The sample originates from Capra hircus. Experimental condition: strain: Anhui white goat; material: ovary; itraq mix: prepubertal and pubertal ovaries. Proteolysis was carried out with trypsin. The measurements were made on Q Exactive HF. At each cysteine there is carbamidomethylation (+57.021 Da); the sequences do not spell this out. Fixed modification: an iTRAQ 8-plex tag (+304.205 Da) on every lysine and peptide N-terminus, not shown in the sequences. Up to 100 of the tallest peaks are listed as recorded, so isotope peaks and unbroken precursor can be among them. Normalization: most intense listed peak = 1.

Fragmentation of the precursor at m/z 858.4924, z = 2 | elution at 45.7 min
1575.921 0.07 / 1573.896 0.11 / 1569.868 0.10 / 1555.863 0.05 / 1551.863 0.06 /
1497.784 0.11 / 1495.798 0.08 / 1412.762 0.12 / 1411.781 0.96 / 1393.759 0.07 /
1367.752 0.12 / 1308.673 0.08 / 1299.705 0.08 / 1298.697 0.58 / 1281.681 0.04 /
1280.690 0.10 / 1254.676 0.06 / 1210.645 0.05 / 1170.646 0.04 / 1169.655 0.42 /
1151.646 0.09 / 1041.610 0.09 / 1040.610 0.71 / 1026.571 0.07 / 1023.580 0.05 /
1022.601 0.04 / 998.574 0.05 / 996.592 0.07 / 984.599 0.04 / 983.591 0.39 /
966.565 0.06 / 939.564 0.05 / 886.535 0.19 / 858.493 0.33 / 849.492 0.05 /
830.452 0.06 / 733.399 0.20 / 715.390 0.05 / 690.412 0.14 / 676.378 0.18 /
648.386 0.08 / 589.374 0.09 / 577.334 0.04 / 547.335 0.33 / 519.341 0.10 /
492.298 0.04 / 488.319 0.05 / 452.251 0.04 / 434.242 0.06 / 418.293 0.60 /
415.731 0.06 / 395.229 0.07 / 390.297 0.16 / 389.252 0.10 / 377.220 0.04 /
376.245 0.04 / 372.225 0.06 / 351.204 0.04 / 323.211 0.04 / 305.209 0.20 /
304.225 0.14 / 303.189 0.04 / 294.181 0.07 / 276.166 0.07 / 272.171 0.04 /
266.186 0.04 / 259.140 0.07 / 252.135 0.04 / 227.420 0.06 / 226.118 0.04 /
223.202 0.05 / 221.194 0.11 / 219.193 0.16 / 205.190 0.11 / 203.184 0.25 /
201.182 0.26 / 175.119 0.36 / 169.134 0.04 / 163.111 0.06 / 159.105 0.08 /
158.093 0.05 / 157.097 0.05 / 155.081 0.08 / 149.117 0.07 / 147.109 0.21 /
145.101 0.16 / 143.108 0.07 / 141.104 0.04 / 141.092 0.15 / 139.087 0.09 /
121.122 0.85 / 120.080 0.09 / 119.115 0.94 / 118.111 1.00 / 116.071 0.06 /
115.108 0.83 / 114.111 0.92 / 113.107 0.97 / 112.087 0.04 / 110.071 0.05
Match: LEEGPPVTTVLTR (99%)
Modifications: only the fixed ones; Calculated monoisotopic mass: 1714.9772 Da; Precursor mass error: -4.1 ppm; Explained intensity: 69%; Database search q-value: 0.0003
Fragment assignments: imm R-NH3 at 112.087 | tag reporter at 113.107 | tag reporter at 114.111 | tag reporter at 115.108 | tag reporter at 118.111 | tag reporter at 119.115 | tag reporter at 121.122 | internal-GP at 155.081 | y1-NH3+ at 158.093 | y1+ at 175.119 | internal-GPP at 252.135 | y2-NH3+ at 259.140 | y2+ at 276.166 | internal-PPV at 294.181 | internal-GPPV at 351.204 | y3-NH3+ at 372.225 | y3+ at 389.252 | a1+ at 390.297 | internal-PPVT at 395.229 | b1+ at 418.293 | y4+ at 488.319 | y9++ at 492.298 | a2+ at 519.341 | b2+ at 547.335 | y5+ at 589.374 | a3+ at 648.386 | b3+ at 676.378 | y6+ at 690.412 | b4-H2O+ at 715.390 | b4+ at 733.399 | b5+ at 830.452 | precursor-H2O++ at 849.492 | precursor++ at 858.493 | y8+ at 886.535 | y9-NH3+ at 966.565 | y9+ at 983.591 | y9+ isotope at 984.599 | y10-H2O+ at 1022.601 | y10-NH3+ at 1023.580 | b7+ at 1026.571 | y10+ at 1040.610 | y10+ isotope at 1041.610 | y11-H2O+ at 1151.646 | y11+ at 1169.655 | b9-H2O+ at 1210.645 | y12-H2O+ at 1280.690 | y12+ at 1298.697 | y12+ isotope at 1299.705